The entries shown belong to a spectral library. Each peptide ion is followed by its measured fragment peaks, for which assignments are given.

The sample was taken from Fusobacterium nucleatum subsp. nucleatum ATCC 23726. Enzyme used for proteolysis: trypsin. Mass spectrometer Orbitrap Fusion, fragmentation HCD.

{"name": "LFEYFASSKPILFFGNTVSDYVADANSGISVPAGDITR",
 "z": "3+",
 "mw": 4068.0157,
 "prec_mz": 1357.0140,
 "ms2": [[173.446, 3], [173.455, 24], [175.119, 6, "y1"], [211.144, 3, "int. PI"], [233.165, 8, "a2"], [255.109, 3, "int. GNT-18"], [261.160, 12, "b2"], [265.118, 2, "int. EY-28"], [273.119, 2, "int. GNT"], [276.167, 4, "y2"], [277.119, 5, "int. FE"], [293.114, 2, "int. EY"], [311.139, 4, "int. YF"], [324.228, 4, "int. PIL"], [327.167, 2], [341.146, 7, "int. PAGD"], [366.130, 3, "int. SDY"], [382.175, 2, "int. YFA"], [389.251, 17, "y3"], [390.203, 11, "b3"], [402.179, 2], [420.189, 2, "int. FGNT"], [424.187, 2], [440.182, 4, "int. FEY"], [454.231, 2, "int. PAGDI"], [471.297, 3, "int. PILF"], [493.211, 2], [511.217, 2, "int. EYFA"], [525.275, 2, "a4"], [537.271, 2, "b9^2"], [553.267, 4, "b4"], [561.300, 4, "y5"], [599.391, 2], [617.294, 2], [632.338, 3, "y6"], [672.340, 2, "a5"], [700.341, 3, "b5"], [712.365, 6, "y7-17"], [729.390, 100, "y7"], [746.458, 2], [771.373, 3, "b6"], [786.395, 11], [828.460, 10, "y8"], [844.493, 2], [872.467, 2], [915.491, 32, "y9"], [982.511, 2], [991.567, 3], [1028.575, 4, "y10"], [1073.529, 2, "b9"], [1085.595, 11, "y11"], [1130.527, 5], [1172.628, 8, "y12"], [1229.594, 3], [1269.650, 5, "y13-17"], [1283.668, 2, "b11"], [1284.673, 2, "b11 iso1"], [1286.674, 8, "y13"], [1328.662, 3], [1441.739, 3], [1472.734, 9, "y15"], [1543.778, 10, "y16"], [1642.836, 4, "y17"], [1807.910, 2]]}
Probability correct: 99%

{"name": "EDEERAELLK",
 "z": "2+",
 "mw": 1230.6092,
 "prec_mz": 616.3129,
 "ms2": [[129.103, 73, "y1-18"], [130.087, 62, "y1-17"], [147.113, 100, "y1"], [157.134, 12], [175.119, 23], [199.181, 12], [201.124, 22], [204.135, 14], [215.140, 13], [227.067, 8, "b2-18"], [227.176, 16], [229.119, 15], [242.187, 10, "y2-18"], [243.135, 12], [244.093, 6], [244.166, 7], [258.145, 13], [260.198, 56, "y2"], [271.177, 8], [276.156, 10], [282.182, 12], [283.141, 6], [286.140, 6], [301.151, 17], [318.178, 42], [330.167, 11], [358.162, 16], [371.231, 11], [372.226, 10], [373.282, 7, "y3"], [389.241, 22], [400.220, 12], [417.246, 22], [433.712, 12], [470.309, 10], [486.272, 10], [494.278, 9, "y8^2"], [502.334, 35], [517.298, 7], [518.295, 12], [599.352, 40], [600.338, 23], [607.310, 11, "prec-18^2"], [640.342, 7], [697.353, 6], [712.290, 7, "b6-18"], [714.379, 47], [728.358, 9], [730.301, 7, "b6"], [831.348, 13, "a7"], [841.332, 19, "b7-18"], [841.443, 6], [842.437, 20], [859.343, 76, "b7"], [899.448, 6], [943.484, 16], [944.433, 17, "a8"], [954.422, 12, "b8-18"], [971.478, 34], [972.428, 54, "b8"], [1056.565, 8], [1057.516, 27, "a9"], [1067.500, 7, "b9-18"], [1085.512, 24, "b9"]]}
Probability correct: 98%

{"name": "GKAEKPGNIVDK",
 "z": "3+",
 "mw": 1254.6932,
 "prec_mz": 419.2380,
 "ms2": [[129.102, 100, "y1-18"], [130.086, 8, "y1-17"], [139.087, 3], [141.102, 4], [143.118, 3], [147.113, 9, "y1"], [149.023, 12], [149.160, 4], [149.167, 5], [149.175, 7], [149.182, 4], [149.189, 3], [157.097, 4], [158.093, 5], [169.097, 18, "b2-17"], [173.092, 3], [173.457, 3], [175.119, 23], [185.165, 4], [186.124, 9, "b2"], [187.108, 20], [189.087, 4], [205.101, 4], [209.092, 5], [215.103, 17], [217.082, 8], [226.119, 5], [240.135, 12, "b3-17"], [262.140, 8, "y2"], [269.125, 14], [285.156, 3], [287.135, 3], [304.162, 4], [316.151, 3], [319.175, 3], [337.651, 3], [354.214, 9], [356.156, 3], [361.208, 6, "y3"], [371.709, 3, "y7^2"], [374.168, 9], [382.209, 12], [391.194, 22], [410.738, 5], [434.256, 3], [450.239, 4], [464.250, 3], [481.278, 4], [505.208, 3], [506.781, 3], [507.282, 4], [522.235, 16], [560.270, 3], [579.258, 5], [596.304, 5], [605.271, 3], [623.282, 48], [626.362, 3], [637.342, 3], [645.358, 4, "y6"], [683.385, 6], [720.298, 17], [738.309, 37], [742.410, 19, "y7"]]}
Probability correct: 99%